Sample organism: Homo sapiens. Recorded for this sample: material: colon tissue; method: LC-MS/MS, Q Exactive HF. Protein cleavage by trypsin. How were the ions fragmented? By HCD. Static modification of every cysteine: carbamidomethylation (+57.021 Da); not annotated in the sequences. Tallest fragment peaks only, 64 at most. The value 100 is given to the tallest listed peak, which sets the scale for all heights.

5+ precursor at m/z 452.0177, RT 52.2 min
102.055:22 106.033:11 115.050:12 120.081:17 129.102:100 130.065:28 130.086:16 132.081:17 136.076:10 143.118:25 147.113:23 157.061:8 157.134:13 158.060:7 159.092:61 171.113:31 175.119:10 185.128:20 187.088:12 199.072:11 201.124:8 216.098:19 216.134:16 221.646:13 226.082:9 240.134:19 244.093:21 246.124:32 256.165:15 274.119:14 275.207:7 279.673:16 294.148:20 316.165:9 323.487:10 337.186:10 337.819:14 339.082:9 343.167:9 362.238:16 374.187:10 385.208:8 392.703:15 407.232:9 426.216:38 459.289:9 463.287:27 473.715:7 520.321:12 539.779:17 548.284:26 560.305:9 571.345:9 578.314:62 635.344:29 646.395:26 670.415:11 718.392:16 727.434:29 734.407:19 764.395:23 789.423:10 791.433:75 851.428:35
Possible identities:
1. N(deam)QQDDGKMFIGGLSWDTSKK (0.75)
2. NQ(deam)QDDGKMFIGGLSWDTSKK (0.10)
Organism: Homo sapiens; Measured neutral mass: 2255.052 Da
Fragment annotation (first sequence):
120.08 → Imm-F
129.10 → y1-H2O
130.09 → y1-NH3
147.11 → y1
159.09 → Imm-W
216.10 → a2
226.08 → b2-H2O
244.09 → b2
275.21 → y2
362.24 → y3
374.19 → y6-NH3 2+
426.22 → y7 2+
463.29 → y4
539.78 → y10 2+
560.31 → y5-H2O
578.31 → y5
764.40 → y6
851.43 → y7